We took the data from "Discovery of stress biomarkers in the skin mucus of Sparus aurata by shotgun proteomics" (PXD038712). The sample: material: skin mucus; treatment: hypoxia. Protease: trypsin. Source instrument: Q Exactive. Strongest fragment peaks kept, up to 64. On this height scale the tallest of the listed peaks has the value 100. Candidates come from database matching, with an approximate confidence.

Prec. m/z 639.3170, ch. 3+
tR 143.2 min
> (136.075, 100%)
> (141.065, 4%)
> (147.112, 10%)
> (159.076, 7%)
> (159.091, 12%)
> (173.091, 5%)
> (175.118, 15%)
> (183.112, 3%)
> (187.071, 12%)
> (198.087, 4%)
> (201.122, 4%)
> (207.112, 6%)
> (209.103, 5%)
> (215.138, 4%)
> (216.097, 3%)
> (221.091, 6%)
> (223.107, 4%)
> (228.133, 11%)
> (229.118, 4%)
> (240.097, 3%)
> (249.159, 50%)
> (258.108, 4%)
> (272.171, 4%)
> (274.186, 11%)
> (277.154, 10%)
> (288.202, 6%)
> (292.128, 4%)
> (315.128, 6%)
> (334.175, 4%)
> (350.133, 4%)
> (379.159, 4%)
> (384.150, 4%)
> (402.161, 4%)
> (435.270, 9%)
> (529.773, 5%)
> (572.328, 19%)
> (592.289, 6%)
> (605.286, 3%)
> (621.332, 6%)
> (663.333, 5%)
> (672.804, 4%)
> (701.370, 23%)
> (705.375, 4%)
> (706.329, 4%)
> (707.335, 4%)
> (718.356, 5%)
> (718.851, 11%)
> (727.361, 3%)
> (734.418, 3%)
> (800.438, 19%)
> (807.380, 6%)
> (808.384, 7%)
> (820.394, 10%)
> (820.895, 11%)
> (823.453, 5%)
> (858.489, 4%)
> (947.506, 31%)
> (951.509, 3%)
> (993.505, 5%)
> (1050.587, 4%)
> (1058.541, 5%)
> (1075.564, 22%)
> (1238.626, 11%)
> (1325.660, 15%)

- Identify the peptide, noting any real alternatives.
  - LYGEQSYQFVEHFLR [99%]

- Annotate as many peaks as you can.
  {"y1": 175.118, "y2": 288.202, "y3": 435.270, "y4": 572.328, "y5": 701.370, "y6": 800.438, "y7": 947.506, "y8": 1075.564, "y9": 1238.626, "y10": 1325.660, "y10++": 663.333, "y11++": 727.361, "y13++": 820.394, "b2": 277.154, "b3": 334.175, "y8-NH3": 1058.541, "y8-NH3++": 529.773, "y11-H2O++": 718.356, "y11-NH3++": 718.851, "a2": 249.159, "internal GE-CO": 159.076, "internal GE": 187.071, "internal QS-H2O": 198.087, "internal VE-CO": 201.122, "internal QS": 216.097, "internal YG": 221.091, "internal VE": 229.118, "internal EQ-H2O": 240.097, "internal EQ": 258.108, "internal YQ": 292.128, "internal GEQ": 315.128, "internal YGE": 350.133, "internal QSY": 379.159, "internal GEQS": 402.161, "immonium Y": 136.075, "y13++ 13C": 820.895}
Another precursor seems to contribute: AHLGELIEELTTTDDVR, charge 3, m/z 637.99; its peaks: b2 209.103, y2 274.186, y5 605.286, b6 621.332, y6 706.329, b7 734.418, y7 807.380